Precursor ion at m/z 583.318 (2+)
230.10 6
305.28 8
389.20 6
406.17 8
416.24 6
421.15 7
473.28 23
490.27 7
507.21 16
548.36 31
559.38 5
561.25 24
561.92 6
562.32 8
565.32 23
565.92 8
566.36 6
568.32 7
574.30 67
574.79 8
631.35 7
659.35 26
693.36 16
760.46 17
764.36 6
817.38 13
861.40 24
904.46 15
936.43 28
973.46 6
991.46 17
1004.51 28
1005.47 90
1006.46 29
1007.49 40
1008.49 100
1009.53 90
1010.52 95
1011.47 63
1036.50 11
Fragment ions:
406.17	y4+
507.21	y5+ +T
693.36	y6+ +W
764.36	y7+ +A
473.28	b2+ +[TMTpro]-PA
659.35	b3+ +W
760.46	b4+ +T
817.38	b5+ +G
904.46	b6+ +S
991.46	b7+ +S
389.20	y4-NH3+
490.27	y5-NH3+
973.46	b7-H2O+
631.35	a3+
574.30	p-H2O++
Sequences that fit:
  [TMTpro]-PAWTGSSR (99%)
PTMs: a TMTpro tag on the N-terminus | Explained intensity: 25% | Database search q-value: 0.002 | Protein: ATP-dependent zinc metalloprotease FtsH (ftsH, A0ABY3WJ13) | Location: 620-627 | Measured neutral mass: 1164.621 Da | Order not fixed by the main ion series: none

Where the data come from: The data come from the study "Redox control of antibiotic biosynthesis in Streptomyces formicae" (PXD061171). The sample originates from Streptomyces formicae. Experimental condition: material: whole-cell biomass; medium: SFM agar; time: 5 days growth. Protease: trypsin. Measured on Orbitrap Eclipse (CID). The fragment scans are low resolution (about ±0.5 m/z).